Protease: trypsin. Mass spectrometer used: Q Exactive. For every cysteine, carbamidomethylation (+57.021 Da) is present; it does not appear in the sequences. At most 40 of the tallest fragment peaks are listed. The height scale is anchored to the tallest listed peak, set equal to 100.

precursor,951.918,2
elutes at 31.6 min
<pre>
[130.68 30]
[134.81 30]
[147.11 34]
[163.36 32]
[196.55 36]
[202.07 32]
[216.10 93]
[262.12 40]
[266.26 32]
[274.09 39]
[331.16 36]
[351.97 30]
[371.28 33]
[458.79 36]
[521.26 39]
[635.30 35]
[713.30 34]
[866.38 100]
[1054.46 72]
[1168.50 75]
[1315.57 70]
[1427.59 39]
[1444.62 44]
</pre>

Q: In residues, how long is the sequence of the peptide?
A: A total of 19 residues.

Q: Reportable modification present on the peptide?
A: No.

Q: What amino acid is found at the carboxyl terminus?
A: Lysine, K.

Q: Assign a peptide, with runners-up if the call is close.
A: SQSGVEFNTSGSSNTDTGK (99%)

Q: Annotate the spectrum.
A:
y9 866.38
b2 216.10
y12 1168.50
y11 1054.46
y13 1315.57
y14 1444.62
int. FN 262.12
y5 521.26
y14-NH3 1427.59
y6 635.30
y1 147.11

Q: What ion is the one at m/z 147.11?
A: m/z 147.11 is labelled y1, which refers to the last residue (K), charge 1+.

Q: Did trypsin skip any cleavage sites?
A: The peptide contains none.

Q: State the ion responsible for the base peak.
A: Ion: y9. m/z: 866.38. Corresponds to the last 9 residues (GSSNTDTGK), charge 1+.